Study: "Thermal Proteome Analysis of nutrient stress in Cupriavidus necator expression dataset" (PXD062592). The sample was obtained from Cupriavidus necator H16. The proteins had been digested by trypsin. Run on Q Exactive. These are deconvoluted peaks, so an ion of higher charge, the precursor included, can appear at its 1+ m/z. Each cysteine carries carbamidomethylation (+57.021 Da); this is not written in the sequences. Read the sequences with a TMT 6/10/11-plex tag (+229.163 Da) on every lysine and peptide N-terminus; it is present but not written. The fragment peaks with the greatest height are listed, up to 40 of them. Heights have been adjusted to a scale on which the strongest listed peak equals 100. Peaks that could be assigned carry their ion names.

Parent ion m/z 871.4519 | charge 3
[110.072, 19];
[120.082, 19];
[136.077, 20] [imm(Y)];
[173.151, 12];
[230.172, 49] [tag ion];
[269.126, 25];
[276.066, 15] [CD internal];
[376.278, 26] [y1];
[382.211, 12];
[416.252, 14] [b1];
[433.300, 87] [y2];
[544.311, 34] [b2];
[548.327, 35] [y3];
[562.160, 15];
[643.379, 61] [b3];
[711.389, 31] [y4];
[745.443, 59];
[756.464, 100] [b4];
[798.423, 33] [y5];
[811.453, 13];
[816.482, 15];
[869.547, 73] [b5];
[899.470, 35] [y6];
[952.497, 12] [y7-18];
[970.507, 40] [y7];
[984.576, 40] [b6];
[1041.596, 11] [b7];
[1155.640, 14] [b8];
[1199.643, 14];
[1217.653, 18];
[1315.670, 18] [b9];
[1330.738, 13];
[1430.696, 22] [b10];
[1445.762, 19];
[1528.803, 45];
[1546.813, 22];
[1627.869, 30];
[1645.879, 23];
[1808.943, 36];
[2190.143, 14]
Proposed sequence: WQVLIDGNCDLVATSYDGK (secure, 99%)
Modified residues: only the fixed ones
Elemental formula: C110[13C]8H184N26[15N]2O36S
Calculated mass: 2611.3358 Da
Intensity explained: 65%
Bonds covered: 17 of 18
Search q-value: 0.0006
Protein: Nitrous-oxide reductase (nosZ, Q59105)
Location: 244-262
Observed mass: 2611.334 Da
Order not shown by the fragments: L11-V12